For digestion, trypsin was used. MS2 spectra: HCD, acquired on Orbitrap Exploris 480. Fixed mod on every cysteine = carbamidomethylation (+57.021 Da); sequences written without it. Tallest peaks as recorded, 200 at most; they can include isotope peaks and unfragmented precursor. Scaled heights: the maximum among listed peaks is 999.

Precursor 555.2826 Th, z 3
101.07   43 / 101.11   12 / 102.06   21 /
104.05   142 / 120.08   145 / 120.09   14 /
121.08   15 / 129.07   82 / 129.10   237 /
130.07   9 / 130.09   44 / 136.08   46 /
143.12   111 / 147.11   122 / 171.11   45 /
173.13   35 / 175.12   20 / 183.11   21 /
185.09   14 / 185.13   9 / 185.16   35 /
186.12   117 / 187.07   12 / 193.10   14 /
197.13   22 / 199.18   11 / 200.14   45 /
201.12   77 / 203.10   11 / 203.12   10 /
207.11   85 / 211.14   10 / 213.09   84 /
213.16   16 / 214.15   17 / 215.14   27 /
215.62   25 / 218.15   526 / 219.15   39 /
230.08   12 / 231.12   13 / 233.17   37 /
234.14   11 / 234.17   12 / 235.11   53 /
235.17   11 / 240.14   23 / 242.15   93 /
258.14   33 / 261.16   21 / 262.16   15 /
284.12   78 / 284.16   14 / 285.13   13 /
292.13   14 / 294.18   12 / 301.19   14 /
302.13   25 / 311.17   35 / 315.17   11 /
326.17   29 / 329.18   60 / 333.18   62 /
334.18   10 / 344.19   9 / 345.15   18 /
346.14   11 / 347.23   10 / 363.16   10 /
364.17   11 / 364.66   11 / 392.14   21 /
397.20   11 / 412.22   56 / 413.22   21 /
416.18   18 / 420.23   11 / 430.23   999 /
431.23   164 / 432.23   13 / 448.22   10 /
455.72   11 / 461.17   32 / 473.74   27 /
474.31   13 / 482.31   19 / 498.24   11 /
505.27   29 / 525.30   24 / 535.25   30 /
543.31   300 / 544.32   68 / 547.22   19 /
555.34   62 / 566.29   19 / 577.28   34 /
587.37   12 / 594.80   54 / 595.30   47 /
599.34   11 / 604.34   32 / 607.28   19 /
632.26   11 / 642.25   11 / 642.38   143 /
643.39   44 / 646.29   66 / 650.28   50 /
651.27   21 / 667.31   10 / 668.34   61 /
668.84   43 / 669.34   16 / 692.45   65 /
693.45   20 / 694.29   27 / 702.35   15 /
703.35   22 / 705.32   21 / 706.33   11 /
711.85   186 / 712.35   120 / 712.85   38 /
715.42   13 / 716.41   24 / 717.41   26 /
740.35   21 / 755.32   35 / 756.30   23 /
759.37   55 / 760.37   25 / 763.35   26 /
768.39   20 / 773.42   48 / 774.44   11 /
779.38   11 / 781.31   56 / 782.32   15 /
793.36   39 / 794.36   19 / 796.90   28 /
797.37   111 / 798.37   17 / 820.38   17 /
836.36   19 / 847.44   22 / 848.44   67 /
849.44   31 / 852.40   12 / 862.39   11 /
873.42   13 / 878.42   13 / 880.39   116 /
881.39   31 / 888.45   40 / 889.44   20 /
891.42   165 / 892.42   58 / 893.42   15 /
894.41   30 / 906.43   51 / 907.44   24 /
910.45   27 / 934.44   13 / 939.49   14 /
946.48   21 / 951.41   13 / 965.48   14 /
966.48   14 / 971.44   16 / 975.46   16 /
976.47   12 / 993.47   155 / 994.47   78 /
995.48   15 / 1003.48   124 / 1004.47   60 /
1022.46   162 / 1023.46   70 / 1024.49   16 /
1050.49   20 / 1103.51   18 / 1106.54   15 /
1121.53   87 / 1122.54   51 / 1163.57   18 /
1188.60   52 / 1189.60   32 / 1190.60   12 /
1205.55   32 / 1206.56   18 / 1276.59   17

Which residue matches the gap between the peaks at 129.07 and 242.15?
Observed difference: 113.08. Matching residue: leucine or isoleucine (L/I). Residue mass: 113.08.

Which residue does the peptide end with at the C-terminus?
Lysine (K).

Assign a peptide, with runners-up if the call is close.
AGISFGKDDMVIPDAK, 99%

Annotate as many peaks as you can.
101.07 [a(2)] | 101.11 [K immonium] | 104.05 [M immonium] | 120.08 [F immonium] | 121.08 [F immonium+i] | 129.07 [b(2)] | 129.10 [y(1)-H2O] | 130.09 [y(1)-NH3] | 143.12 [internal GI-CO] | 147.11 [y(1)] | 171.11 [internal GI] | 185.09 [internal PD-CO] | 185.16 [internal VI-CO] | 186.12 [internal GK] | 187.07 [internal DA] | 200.14 [y(2)-H2O] | 201.12 [y(2)-NH3] | 203.12 [internal MV-CO] | 207.11 [internal SF-CO] | 211.14 [internal IP] | 213.09 [internal PD] | 213.16 [internal VI] | 214.15 [a(3)] | 215.62 [y(4)(2+)] | 218.15 [y(2)] | 219.15 [y(2)+i] | 231.12 [internal MV] | 235.11 [internal SF] | 240.14 [internal GIS-H2O] | 242.15 [b(3)] | 258.14 [internal GIS] | 284.12 [internal PDA] | 285.13 [internal PDA+i] | 292.13 [internal SFG] | 311.17 [b(4)-H2O] | 315.17 [y(3)-H2O] | 326.17 [internal IPD] | 329.18 [b(4)] | 333.18 [y(3)] | 334.18 [y(3)+i] | 346.14 [internal DMV] | 397.20 [internal IPDA] | 412.22 [y(4)-H2O] | 413.22 [y(4)-H2O+i] | 416.18 [internal GKDD] | 420.23 [internal SFGK] | 430.23 [y(4)] | 431.23 [y(4)+i] | 461.17 [internal DDMV] | 525.30 [y(5)-H2O] | 543.31 [y(5)] | 544.32 [y(5)+i] | 566.29 [y(10)(2+)] | 594.80 [y(11)(2+)] | 595.30 [y(11)(2+)+i] | 642.38 [y(6)] | 643.39 [y(6)+i] | 668.34 [y(12)(2+)] | 668.84 [y(12)(2+)+i] | 669.34 [y(12)(2+)+2i] | 711.85 [y(13)(2+)] | 712.35 [y(13)(2+)+i] | 712.85 [y(13)(2+)+2i] | 759.37 [b(15)(2+)] | 768.39 [y(14)(2+)] | 773.42 [y(7)] | 796.90 [y(15)(2+)] | 888.45 [y(8)] | 891.42 [b(9)] | 892.42 [b(9)+i] | 893.42 [b(9)+2i] | 1003.48 [y(9)] | 1004.47 [y(9)+i] | 1022.46 [b(10)] | 1023.46 [b(10)+i] | 1121.53 [b(11)] | 1122.54 [b(11)+i] | 1188.60 [y(11)] | 1189.60 [y(11)+i] | 1190.60 [y(11)+2i]

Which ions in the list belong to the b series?
b2, b3, b4, b9, b10, b11 and b15.

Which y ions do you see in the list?
y1, y2, y3, y4, y5, y6, y7, y8, y9, y10, y11, y12, y13, y14 and y15.